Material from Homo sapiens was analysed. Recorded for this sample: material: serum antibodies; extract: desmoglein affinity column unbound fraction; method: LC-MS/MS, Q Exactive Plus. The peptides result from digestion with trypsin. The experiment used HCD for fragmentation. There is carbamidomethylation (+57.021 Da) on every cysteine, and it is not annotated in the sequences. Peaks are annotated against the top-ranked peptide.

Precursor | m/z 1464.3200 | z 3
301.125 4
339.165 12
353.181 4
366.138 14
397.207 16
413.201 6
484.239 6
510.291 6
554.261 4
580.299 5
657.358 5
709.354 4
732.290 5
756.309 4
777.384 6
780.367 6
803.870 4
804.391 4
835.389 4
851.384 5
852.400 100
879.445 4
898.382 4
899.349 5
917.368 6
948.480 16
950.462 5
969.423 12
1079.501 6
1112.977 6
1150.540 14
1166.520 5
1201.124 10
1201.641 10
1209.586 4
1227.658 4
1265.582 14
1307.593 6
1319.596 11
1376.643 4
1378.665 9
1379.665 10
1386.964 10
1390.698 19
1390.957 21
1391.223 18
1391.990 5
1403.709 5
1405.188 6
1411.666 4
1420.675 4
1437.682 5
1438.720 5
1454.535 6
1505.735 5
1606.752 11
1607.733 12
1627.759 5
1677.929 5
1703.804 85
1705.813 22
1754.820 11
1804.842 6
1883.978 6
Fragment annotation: 397.207: y3 +YSK, 510.291: y4 +L, 657.358: y5 +F, 948.480: y8 +GSF, 1150.540: y10 +SD, 1606.752: y14, 803.870: y14^2, 1703.804: y15 +P, 852.400: y15^2, 1804.842: y16 +T, 851.384: b8, 950.462: b9 +V, 1079.501: b10 +E, 1265.582: b11 +W, 413.201: int(PSDI), 484.239: int(PSDIA), 554.261: int(PPMLD), 732.290: int(PENNYN)
Plausible peptides:
  GFYPSDIAVEWESSGQPENNYNTTPPMLDSDGSFFLYSK picked at isotope +1 | possible
  GFYPSDIAVEWESSGQPENN[Deamidated]YNTTPPMLDSDGSFFLYSK | unlikely
  GFYPSDIAVEWESSGQPEN[Deamidated]NYNTTPPMLDSDGSFFLYSK | unlikely
  GFYPSDIAVEWESSGQPENNYN[Deamidated]TTPPMLDSDGSFFLYSK | unlikely
Protein's organism: Homo sapiens